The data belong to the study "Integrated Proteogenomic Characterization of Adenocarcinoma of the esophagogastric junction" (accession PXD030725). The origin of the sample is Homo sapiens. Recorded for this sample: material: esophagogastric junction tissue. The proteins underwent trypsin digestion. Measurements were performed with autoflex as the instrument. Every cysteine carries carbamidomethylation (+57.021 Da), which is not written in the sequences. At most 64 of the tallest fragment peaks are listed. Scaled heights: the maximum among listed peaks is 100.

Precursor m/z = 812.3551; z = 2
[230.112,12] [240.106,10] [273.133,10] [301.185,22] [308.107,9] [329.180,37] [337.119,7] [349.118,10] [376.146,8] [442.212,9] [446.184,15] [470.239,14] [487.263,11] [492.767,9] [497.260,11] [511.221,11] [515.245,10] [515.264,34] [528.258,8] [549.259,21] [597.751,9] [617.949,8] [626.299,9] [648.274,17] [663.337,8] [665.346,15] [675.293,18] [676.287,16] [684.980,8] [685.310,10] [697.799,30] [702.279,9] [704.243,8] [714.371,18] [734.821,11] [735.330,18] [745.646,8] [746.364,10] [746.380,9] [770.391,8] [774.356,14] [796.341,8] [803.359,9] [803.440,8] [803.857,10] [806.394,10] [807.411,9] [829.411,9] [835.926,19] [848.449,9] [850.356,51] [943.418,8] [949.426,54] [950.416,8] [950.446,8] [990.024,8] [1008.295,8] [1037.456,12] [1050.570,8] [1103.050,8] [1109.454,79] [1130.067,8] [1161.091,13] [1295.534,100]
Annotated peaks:
  230.112 b3+
  301.185 a4+
  329.180 b4+
  446.184 VWC internal
  487.263 a5+
  497.260 b5-H2O+
  515.264 b5+
  549.259 y4+
  648.274 y10++
  675.293 b6+
  697.799 y11++
  735.330 y6+
  746.364 a7+
  774.356 b7+
  803.359 prec-H2O++
  803.857 prec-NH3++
  850.356 y7+
  949.426 y8+
  1109.454 y9+
  1295.534 y10+
Candidate sequences:
1. TGAVWCVDADWDTK	99%
PTMs: only the fixed ones; Elemental formula: C71H102N18O24S; Intensity explained: 57%; Cleavages seen: 7 of 13; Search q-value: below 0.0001; Protein's organism: Homo sapiens; Precursor neutral mass: 1622.696 Da; Termini: one end was not made by the enzyme; Order not shown by the fragments: T1-A3, A9-D10, W11-K14